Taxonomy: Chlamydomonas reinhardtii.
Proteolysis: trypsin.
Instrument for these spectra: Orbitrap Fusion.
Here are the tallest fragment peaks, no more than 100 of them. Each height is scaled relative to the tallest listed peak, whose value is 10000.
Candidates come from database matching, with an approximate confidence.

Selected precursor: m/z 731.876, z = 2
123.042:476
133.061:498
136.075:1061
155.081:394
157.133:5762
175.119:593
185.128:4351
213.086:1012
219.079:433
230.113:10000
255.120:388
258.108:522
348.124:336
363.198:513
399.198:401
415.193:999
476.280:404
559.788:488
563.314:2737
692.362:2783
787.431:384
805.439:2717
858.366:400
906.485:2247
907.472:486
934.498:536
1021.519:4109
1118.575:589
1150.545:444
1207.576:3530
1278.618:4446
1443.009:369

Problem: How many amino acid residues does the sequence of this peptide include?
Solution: 14 residues.

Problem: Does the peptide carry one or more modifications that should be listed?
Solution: No reportable modification.

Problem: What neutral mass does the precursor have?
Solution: 1461.737 Da. Working: subtract the proton mass 1.00728 from the m/z, then multiply by 2.

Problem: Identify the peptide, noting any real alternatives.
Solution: AIAGEDTLESLTSR
Reliability: 0.99

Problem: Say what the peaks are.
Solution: a2 = 157.133 | y1 = 175.119 | b2 = 185.128 | int AGE = 258.108 | y3 = 363.198 | y4 = 476.280 | y5 = 563.314 | y6 = 692.362 | y7-H2O = 787.431 | y7 = 805.439 | y8 = 906.485 | y9 = 1021.519 | y10 = 1150.545 | y11 = 1207.576 | y12 = 1278.618